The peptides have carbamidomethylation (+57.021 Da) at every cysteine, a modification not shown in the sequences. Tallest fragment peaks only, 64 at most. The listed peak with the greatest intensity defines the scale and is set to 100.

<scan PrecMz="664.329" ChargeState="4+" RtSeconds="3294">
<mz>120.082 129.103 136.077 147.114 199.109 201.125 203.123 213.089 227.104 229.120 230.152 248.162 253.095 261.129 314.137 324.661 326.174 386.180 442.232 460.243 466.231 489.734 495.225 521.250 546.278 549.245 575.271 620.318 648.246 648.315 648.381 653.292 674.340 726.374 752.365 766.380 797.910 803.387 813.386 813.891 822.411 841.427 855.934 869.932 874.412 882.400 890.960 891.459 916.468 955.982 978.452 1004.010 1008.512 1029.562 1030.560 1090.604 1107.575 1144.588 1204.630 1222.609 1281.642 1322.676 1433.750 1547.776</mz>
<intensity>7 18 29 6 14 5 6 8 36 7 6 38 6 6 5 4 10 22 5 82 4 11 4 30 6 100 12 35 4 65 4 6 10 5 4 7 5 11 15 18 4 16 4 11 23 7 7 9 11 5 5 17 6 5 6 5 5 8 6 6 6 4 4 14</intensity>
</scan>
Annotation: y1 +K (147.114), y2 +T (248.162), y4 +PD (460.243), y5 +D (575.271), y6 +V (674.340), y7 +E (803.387), y8 +I (916.468), y9 +I (1029.562), y10 +D (1144.588), y11 +H (1281.642), y14^2 +ALE (797.910), y15^2 +S (841.427), y16^2 +V (890.960), y18^2 +PE (1004.010), b3 +RDN (386.180), b4 +Y (549.245), b5 +V (648.315), b5^2 (324.661), b7 +PE (874.412), b14^2 (813.386), b15^2 +I (869.932), y1-H2O (129.103), y2-H2O (230.152), y4-H2O (442.232), a4 (521.250), a5 (620.318), PE-CO internal (199.109), EV-CO internal (201.125), DP internal (213.089), PE internal (227.104), EV internal (229.120), HD internal (253.095), PDT internal (314.137), VPE internal (326.174), LEHD internal (495.225), immonium Y (136.077), b14^2 M+1 (813.891), y16^2 M+1 (891.459), y9 M+1 (1030.560)
Proposed sequence: RDNYVPEVSALEHDIIEVDPDTK, probability 99%
From protein: Small ribosomal subunit protein eS17 (LOC113506555, A0A7E5WY31); Location: 81-103; Taxon: Trichoplusia ni

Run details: Species of origin: Trichoplusia ni. Conditions of this sample: strain: High Five cells; material: purified recombinant human UBR4/KCMF1/CALM1 complex with copurified insect proteins; extract: HisTrap affinity and size-exclusion purification. Protease for the digest: trypsin. Spectra were recorded on Orbitrap Exploris 480 using HCD fragmentation.